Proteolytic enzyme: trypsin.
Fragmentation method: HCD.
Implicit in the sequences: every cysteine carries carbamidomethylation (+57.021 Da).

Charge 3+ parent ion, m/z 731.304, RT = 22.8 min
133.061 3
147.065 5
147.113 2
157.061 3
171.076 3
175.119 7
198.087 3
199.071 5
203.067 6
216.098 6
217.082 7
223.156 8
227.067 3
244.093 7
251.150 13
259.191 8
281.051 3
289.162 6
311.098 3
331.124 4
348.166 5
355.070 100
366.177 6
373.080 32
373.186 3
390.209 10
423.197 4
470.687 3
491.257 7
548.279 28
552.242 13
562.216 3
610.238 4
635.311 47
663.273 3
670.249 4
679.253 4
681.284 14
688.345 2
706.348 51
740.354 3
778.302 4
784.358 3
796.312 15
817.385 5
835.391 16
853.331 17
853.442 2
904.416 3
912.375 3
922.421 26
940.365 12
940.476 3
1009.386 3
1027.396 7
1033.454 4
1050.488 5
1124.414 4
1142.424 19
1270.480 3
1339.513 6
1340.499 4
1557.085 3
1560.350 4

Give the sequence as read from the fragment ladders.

For precursor m/z 731.304 and charge 3+: neutral mass 2190.890 Da.

Starting from water plus a proton (19.018), the y series reads from the C-terminus:
y1 175.119: +156.101 = R
y? 289.162: +114.043 = possibly N, or G + G
y? 390.209: +101.047 = T
y? 491.257: +101.048 = T
y? 548.279: +57.022 = G
y? 635.311: +87.032 = S
y? 706.348: +71.037 = A
y? 835.391: +129.043 = possibly E
y? 922.421: +87.030 = S
y? 1050.488: +128.067 = Q
Whole peptide (MH+) minus the last y ion: 1141.41 = an unresolved gap

b-ion series, N-terminus onward, starting at 1.007 (a proton):
b2 251.150: +250.143 = a gap that may be H + L/I (this step gives no order)
b3 366.177: +115.027 = D
b4 423.197: +57.020 = G
b5 552.242: +129.045 = E
b6 681.284: +129.042 = E
b7 796.312: +115.028 = D
b8 853.331: +57.019 = G
b9 940.365: +87.034 = S
b10 1027.396: +87.031 = S
b11 1142.424: +115.028 = D
b12 1270.480: +128.056 = Q

These singly charged ions give only part of the sequence: <250.143>DGEEDGSSDQS<129.043>ASGTT<114.043>R.

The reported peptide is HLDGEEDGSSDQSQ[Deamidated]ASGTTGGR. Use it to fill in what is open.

HL accounts for the 250.143 gap (calc. 250.143).
Q[Deamidated] accounts for the 129.043 gap (calc. 129.043).
GG accounts for the 114.043 gap (calc. 114.043).
Whole peptide: calculated 2190.890 Da, measured 2190.890.

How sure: 0.99
Peaks accounted for: 175.119 [y1]; 198.087 [int. QS-H2O]; 199.071 [int. SQ[Deamidated]-H2O]; 203.067 [int. SD]; 216.098 [int. QS]; 217.082 [int. SQ[Deamidated]]; 223.156 [a2]; 244.093 [int. DQ]; 251.150 [b2]; 289.162 [y3]; 331.124 [int. SDQ]; 348.166 [b3-H2O]; 366.177 [b3]; 373.186 [y4-NH3]; 390.209 [y4]; 423.197 [b4]; 470.687 [b9²⁺]; 491.257 [y5]; 548.279 [y6]; 552.242 [b5]; 635.311 [y7]; 663.273 [b6-H2O]; 670.249 [b13-H2O²⁺]; 681.284 [b6]; 706.348 [y8]; 778.302 [b7-H2O]; 796.312 [b7]; 817.385 [y9-H2O]; 835.391 [y9]; 853.331 [b8]; 904.416 [y10-H2O]; 912.375 [a9]; 922.421 [y10]; 940.365 [b9]; 1027.396 [b10]; 1033.454 [y11-NH3]; 1050.488 [y11]; 1124.414 [b11-H2O]; 1142.424 [b11]; 1270.480 [b12]; 1339.513 [b13-H2O]; 1340.499 [b13-NH3]